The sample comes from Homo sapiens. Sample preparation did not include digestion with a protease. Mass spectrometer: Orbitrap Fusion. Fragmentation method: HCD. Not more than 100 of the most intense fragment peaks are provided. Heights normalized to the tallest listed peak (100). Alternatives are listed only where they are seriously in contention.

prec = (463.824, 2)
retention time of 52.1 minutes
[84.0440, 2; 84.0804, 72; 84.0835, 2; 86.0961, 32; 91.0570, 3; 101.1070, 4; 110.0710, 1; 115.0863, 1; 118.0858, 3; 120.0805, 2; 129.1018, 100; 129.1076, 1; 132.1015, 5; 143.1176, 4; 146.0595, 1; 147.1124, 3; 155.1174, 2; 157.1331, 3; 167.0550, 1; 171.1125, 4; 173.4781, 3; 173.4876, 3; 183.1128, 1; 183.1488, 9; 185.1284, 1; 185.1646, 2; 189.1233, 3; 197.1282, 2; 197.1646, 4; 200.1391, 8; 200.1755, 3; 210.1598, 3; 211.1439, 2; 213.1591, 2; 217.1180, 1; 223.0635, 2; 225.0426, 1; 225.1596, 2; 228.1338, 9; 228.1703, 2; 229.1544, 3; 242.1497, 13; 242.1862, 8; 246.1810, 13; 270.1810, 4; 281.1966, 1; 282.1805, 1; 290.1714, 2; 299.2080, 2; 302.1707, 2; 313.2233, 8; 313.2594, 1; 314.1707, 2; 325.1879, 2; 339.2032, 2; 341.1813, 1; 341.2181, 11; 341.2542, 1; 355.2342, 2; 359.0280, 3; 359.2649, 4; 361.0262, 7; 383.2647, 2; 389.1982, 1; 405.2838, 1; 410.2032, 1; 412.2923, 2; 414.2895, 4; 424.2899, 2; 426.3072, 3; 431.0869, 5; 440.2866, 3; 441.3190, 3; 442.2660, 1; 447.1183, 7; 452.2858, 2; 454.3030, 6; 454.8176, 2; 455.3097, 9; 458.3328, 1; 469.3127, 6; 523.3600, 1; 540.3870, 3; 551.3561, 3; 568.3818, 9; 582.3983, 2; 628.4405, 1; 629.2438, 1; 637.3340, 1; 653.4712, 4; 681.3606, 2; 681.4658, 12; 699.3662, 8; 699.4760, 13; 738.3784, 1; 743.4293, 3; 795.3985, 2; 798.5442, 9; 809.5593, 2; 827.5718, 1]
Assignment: KVAGLVLKV (prob. 99%)
Modifications: none
Chemical formula: C44H83N11O10
Intensity explained: 49%
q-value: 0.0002
Protein: LisH domain-containing protein ARMC9 (ARMC9, Q7Z3E5)
What each peak is: imm(K-NH3) = 84.08, imm(L/I) = 86.10, y(7) = 699.48, y(2) = 246.18, int(AGL) = 242.15, b(7) = 681.47, int(VAGL) = 341.22, int(VAG) = 228.13, parent-NH3^2 = 455.31, y(8) = 798.54, b(6) = 568.38, b(5) = 469.31, a(1) = 101.11, y(3) = 359.26, a(7) = 653.47, int(GLV) = 270.18, y(2)-NH3 = 229.15, a(6) = 540.39, a(2) = 200.18, b(2)-H2O = 210.16, a(5) = 441.32, b(6)-NH3 = 551.36, y(1) = 118.09, b(2) = 228.17, int(GLVL) = 383.26, b(2)-NH3 = 211.14, b(5)-NH3 = 452.29, b(4)-NH3 = 339.20, b(8) = 809.56, b(3) = 299.21, parent-H2O^2 = 454.82, y(6) = 628.44, b(8)^2 = 405.28, y(4) = 458.33, y(3)-H2O = 341.25, b(3)-H2O = 281.20, b(3)-NH3 = 282.18